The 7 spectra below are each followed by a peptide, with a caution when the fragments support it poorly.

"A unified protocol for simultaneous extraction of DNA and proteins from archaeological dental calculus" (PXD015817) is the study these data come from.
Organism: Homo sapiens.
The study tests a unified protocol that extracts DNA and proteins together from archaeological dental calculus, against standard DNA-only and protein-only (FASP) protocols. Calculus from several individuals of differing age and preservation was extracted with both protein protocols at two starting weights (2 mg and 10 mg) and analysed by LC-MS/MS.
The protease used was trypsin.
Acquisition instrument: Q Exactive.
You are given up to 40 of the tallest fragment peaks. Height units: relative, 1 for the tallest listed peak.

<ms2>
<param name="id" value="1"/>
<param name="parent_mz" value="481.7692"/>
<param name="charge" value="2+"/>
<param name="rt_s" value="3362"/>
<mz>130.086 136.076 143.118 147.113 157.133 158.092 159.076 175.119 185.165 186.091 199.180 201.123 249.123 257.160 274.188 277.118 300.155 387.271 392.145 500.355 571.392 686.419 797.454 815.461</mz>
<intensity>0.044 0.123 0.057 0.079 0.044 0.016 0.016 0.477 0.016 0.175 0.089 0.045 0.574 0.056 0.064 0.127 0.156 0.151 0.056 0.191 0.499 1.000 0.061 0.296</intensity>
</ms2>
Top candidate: FQ(+0.98)N(+0.98)ALLVR
Assignment confidence: 75%
Alternative assignments: FQ(+0.98)N(+0.98)ALIVR - 25%
Leucine and isoleucine cannot be told apart here.
Measured neutral mass: 961.524 Da
Interpreted peaks for the first candidate: 175.119 y1 +R; 274.188 y2 +V; 387.271 y3 +L; 500.355 y4 +L; 571.392 y5 +A; 686.419 y6 +N(+0.98); 815.461 y7 +Q(+0.98); 277.118 b2 +FQ(+0.98); 392.145 b3 +N(+0.98); 158.092 y1-NH3; 257.160 y2-NH3; 249.123 a2; 300.155 internal N(+0.98)AL

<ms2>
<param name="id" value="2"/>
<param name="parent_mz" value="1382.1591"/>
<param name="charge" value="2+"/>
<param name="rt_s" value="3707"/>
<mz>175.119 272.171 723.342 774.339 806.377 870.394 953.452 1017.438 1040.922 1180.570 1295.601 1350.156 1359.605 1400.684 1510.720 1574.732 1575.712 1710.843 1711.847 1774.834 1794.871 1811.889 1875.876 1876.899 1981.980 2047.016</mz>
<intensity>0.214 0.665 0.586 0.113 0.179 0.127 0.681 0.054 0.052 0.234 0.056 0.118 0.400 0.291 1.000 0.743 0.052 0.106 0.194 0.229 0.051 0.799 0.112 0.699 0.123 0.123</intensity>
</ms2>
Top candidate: IIC(+57.02)DNTGITTVSKN(+0.98)NIFM(+15.99)SNSYPR picked at isotope +1
Assignment confidence: 85%
Chemical formula: C117H188N32O41S2
Theoretical neutral mass: 2761.3051 Da
Measured neutral mass: 2762.304 Da (M+1 peak)
Stretches of unproven order: I1-G7, T10-V11, S12-K13, N14-I16, S19-Y22
Interpreted peaks: 175.119 y1 +R; 272.171 y2 +P; 723.342 y6; 870.394 y7 +M(+15.99); 1017.438 y8 +F; 1359.605 y11 +N(+0.98)NI; 1574.732 y13 +SK; 1774.834 y15 +TV; 1875.876 y16 +T; 774.339 b7; 806.377 y7-CH4SO; 953.452 y8-CH4SO; 1180.570 y10-CH4SO; 1295.601 y11-CH4SO; 1510.720 y13-CH4SO; 1710.843 y15-CH4SO; 1811.889 y16-CH4SO; 1711.847 y15-CH4SO iso1

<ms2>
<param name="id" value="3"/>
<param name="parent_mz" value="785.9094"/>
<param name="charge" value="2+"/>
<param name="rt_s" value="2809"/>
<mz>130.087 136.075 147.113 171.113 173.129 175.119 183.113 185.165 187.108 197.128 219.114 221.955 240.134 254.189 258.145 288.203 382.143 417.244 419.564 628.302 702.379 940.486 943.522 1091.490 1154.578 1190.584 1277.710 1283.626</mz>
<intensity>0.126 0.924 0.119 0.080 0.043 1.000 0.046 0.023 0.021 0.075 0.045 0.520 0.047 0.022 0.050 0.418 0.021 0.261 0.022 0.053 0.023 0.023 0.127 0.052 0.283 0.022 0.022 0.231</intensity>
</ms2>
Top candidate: LNRQ(+0.98)N(+0.98)QIAVDEIR
Assignment confidence: 50%
Alternative assignments: LN(+0.98)RQN(+0.98)QIAVDEIR - 40%; LN(+0.98)RQ(+0.98)NQIAVDEIR - 5%
The fragments leave the site open.
Measured neutral mass: 1569.804 Da
Interpreted peaks for the first candidate: 175.119 y1 +R; 288.203 y2 +I; 417.244 y3 +E; 702.379 y6 +AVD; 943.522 y8 +QI; 628.302 b5; 940.486 b8 +QIA; 1154.578 b10 +VD; 1283.626 b11 +E; 171.113 internal AV

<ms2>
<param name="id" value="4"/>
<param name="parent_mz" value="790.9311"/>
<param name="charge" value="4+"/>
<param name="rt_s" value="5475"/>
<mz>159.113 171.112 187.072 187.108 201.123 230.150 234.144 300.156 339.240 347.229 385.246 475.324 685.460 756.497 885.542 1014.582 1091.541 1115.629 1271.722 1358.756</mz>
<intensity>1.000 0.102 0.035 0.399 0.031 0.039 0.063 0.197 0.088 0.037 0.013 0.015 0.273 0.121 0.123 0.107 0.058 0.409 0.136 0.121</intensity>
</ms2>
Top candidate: SVLGQLGITKVFSN(+0.98)GADLSGVTEEAPLKLSK picked at isotope +1
Assignment confidence: 45%
Alternative assignments: SVLGQ(+0.98)LGITKVFSN(+0.98)GADLSGVTEEAPLKLSK - 30%
The extra dalton could be deamidation or an isotope peak.
Measured neutral mass: 3159.695 Da (M+1 peak)
Interpreted peaks for the first candidate: 234.144 y2 +SK; 347.229 y3 +L; 475.324 y4 +K; 159.113 y4³⁺; 685.460 y6 +PL; 756.497 y7 +A; 885.542 y8 +E; 1014.582 y9 +E; 1115.629 y10 +T; 1271.722 y12 +GV; 1358.756 y13 +S; 187.108 b2 +SV; 171.112 internal LG; 187.072 internal AD; 201.123 internal LS; 230.150 internal TK; 300.156 internal ADL; 339.240 internal PLK; 385.246 internal LGIT

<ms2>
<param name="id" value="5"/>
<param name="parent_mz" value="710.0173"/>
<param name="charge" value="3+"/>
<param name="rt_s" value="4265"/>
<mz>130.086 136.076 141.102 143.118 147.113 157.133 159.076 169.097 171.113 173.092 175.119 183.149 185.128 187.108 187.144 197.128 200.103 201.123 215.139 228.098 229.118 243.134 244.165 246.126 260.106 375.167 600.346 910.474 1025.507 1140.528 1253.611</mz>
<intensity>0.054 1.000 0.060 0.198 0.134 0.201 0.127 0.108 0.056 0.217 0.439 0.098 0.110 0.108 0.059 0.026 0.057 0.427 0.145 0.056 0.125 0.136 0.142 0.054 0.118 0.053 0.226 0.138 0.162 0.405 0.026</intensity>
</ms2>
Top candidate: SGTASVVC(+57.02)LLN(+0.98)N(+0.98)FYPREAK
Assignment confidence: 90%
Chemical formula: C93H146N24O31S
Theoretical neutral mass: 2127.0307 Da
Error: -0.3 ppm
Measured neutral mass: 2127.030 Da
Stretches of unproven order: S1-L9, F13-Y14, P15-A18
Interpreted peaks: 147.113 y1 +K; 600.346 y5; 910.474 y7 +FY; 1025.507 y8 +N(+0.98); 1140.528 y9 +N(+0.98); 1253.611 y10 +L; 130.086 y1-NH3; 201.123 y2-NH3; 228.098 b3-H2O; 159.076 internal GT; 169.097 internal SV-H2O; 173.092 internal TA; 187.108 internal SV; 229.118 internal LN(+0.98); 260.106 internal VC(+57.02); 136.076 imm Y

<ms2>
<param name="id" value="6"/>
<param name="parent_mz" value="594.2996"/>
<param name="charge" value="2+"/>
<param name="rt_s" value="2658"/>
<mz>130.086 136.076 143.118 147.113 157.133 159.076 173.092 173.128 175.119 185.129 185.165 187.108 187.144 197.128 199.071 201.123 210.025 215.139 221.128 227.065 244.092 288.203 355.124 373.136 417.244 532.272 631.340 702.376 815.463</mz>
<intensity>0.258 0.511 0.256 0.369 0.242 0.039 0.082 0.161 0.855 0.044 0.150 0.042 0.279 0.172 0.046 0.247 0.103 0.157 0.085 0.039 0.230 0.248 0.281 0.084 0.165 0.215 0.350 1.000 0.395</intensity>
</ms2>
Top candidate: QN(+0.98)Q(+0.98)IAVDEIR
Assignment confidence: 45%
Alternative assignments: Q(+0.98)NQ(+0.98)IAVDEIR - 40%; Q(+0.98)N(+0.98)QIAVDEIR - 10%
The fragments leave the site open.
Measured neutral mass: 1186.585 Da
Interpreted peaks for the first candidate: 175.119 y1 +R; 288.203 y2 +I; 417.244 y3 +E; 532.272 y4 +D; 631.340 y5 +V; 702.376 y6 +A; 815.463 y7 +I; 244.092 b2 +QN(+0.98); 373.136 b3 +Q(+0.98); 227.065 b2-NH3; 355.124 b3-H2O; 157.133 internal IA-CO; 185.129 internal IA

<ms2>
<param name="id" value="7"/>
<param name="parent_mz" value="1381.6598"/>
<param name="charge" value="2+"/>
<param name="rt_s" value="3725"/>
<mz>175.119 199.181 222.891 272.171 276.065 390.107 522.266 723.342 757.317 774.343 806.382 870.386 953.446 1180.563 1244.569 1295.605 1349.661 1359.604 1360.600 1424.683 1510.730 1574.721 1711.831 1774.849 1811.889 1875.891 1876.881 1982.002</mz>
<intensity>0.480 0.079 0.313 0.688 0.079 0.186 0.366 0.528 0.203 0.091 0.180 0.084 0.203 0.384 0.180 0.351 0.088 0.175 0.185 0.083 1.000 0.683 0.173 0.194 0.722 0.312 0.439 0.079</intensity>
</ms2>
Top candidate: IIC(+57.02)DNTGITTVSKN(+0.98)NIFM(+15.99)SNSYPR
Assignment confidence: 85%
Chemical formula: C117H188N32O41S2
Theoretical neutral mass: 2761.3051 Da
Error: -0.0 ppm
Measured neutral mass: 2761.305 Da
Stretches of unproven order: I1-G7, T10-V11, S12-K13, N15-F17, S19-N20, S21-Y22
Interpreted peaks: 175.119 y1 +R; 272.171 y2 +P; 522.266 y4 +SY; 723.342 y6 +SN; 870.386 y7 +M(+15.99); 1244.569 y10 +NIF; 1359.604 y11 +N(+0.98); 1574.721 y13 +SK; 1774.849 y15 +TV; 1875.891 y16 +T; 774.343 b7; 806.382 y7-CH4SO; 953.446 y8-CH4SO; 1295.605 y11-CH4SO; 1510.730 y13-CH4SO; 1811.889 y16-CH4SO; 1982.002 y18-CH4SO; 757.317 b7-NH3; 199.181 a2; 1349.661 precursor-CH4SO²⁺; 276.065 internal C(+57.02)D; 390.107 internal C(+57.02)DN; 1360.600 y11 iso1; 1876.881 y16 iso1